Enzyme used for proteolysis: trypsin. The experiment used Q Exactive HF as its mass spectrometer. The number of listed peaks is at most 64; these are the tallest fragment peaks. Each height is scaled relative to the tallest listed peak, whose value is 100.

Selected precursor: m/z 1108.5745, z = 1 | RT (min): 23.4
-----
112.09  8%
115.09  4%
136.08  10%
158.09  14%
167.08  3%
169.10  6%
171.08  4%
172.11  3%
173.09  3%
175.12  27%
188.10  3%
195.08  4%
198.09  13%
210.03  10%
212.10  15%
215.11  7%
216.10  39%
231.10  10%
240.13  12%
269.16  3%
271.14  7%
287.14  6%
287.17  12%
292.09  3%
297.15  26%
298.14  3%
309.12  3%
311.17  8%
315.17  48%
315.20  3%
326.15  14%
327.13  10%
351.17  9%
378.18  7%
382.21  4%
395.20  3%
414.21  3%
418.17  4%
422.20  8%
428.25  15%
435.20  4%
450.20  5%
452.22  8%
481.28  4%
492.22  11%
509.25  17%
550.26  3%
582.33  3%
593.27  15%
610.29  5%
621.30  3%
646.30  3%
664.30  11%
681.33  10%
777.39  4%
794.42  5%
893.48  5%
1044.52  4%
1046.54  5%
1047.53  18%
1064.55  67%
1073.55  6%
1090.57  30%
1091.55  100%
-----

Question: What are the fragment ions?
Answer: 1091.55 = p-17 | 315.17 = b_3 | 216.10 = b_2 | 1090.57 = p-18 | 175.12 = y_1 | 509.25 = y_5 | 428.25 = b_4 | 593.27 = y_6-17 | 287.17 = a_3 | 664.30 = y_7-17 | 492.22 = y_5-17 | 136.08 = imm(Y) | 681.33 = y_7 | 112.09 = imm(R-17) | 452.22 = y_4 | 287.14 = internal ATGG | 794.42 = y_8 | 893.48 = y_9 | 610.29 = y_6 | 481.28 = b_5-18 | 777.39 = y_8-17 | 395.20 = y_3 | 188.10 = a_2 | 582.33 = b_6-18 | 173.09 = internal AT

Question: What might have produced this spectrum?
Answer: NTVIATGGYGR, confident, 99%

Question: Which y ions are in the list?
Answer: y1, y3, y4, y5, y6, y7, y8 and y9.

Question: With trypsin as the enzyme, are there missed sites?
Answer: The peptide contains none.

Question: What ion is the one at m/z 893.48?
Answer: At m/z 893.48: y_9, corresponding to the last 9 residues (VIATGGYGR), charge 1+.

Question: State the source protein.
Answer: Succinate dehydrogenase [ubiquinone] flavoprotein subunit, mitochondrial (Sdha, Q8K2B3), residues 251 to 261.